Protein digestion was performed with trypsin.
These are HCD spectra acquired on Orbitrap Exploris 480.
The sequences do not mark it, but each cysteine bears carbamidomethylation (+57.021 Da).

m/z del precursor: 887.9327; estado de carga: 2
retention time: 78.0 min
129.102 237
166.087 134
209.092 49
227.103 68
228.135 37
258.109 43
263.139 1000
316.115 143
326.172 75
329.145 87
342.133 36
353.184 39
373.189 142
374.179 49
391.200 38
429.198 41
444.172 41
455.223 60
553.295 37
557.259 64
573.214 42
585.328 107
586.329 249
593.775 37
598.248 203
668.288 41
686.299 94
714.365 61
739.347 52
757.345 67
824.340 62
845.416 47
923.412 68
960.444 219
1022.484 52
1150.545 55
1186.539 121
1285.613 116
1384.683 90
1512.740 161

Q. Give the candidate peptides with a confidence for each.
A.
1) AYKPEQQDPEVVQPF (0.90)

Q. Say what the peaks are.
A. 166.087: y(1), 209.092: internal PE-H2O, 227.103: internal PE, 228.135: internal VQ, 258.109: internal EQ, 263.139: y(2), 326.172: internal PEV, 342.133: internal DPE, 373.189: y(3)-H2O, 391.200: y(3), 593.775: b(10) 2+, 598.248: internal PEQQD, 845.416: b(7), 960.444: b(8), 1186.539: b(10), 1285.613: b(11), 1384.683: b(12), 1512.740: b(13)

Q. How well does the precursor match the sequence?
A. Referenced to the computed m/z of 887.9360, the error is -3.7 ppm.

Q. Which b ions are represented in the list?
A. b7, b8, b10, b11, b12 and b13.

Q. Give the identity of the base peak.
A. m/z 263.139: y(2), the last 2 residues (PF), charge 1+.